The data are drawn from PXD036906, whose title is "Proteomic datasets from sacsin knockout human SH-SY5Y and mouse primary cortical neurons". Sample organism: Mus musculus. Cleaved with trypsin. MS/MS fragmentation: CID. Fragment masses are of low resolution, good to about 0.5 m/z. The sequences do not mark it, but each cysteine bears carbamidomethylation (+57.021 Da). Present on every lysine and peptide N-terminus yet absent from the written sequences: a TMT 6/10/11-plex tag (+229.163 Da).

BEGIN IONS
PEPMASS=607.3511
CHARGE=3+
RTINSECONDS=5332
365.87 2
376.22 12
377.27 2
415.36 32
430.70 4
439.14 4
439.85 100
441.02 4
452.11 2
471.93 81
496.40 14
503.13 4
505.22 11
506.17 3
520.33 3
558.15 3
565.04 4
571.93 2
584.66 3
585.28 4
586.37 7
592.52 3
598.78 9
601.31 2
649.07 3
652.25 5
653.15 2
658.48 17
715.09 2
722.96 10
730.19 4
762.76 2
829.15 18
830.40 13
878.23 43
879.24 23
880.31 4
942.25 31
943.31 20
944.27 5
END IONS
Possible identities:
- MQLGAVLPEFEK, firm, 99%
Formula: C78[13C]8H140N16[15N]2O22S | Share of listed intensity explained: 83% | Bond coverage: 6 of 11 | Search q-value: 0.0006 | Taxon: Mus musculus
Fragment annotation:
m/z 376.22: y1
m/z 505.22: y2
m/z 652.25: y3
m/z 878.23: y5
m/z 439.85: y5++
m/z 496.40: y6++
m/z 829.15: b6
m/z 415.36: b6++
m/z 942.25: b7
m/z 471.93: b7++
m/z 520.33: b8++
m/z 584.66: b9++
m/z 658.48: b10++
m/z 722.96: b11++
m/z 377.27: y1 isotope
m/z 506.17: y2 isotope
m/z 653.15: y3 isotope
m/z 879.24: y5 isotope
m/z 943.31: b7 isotope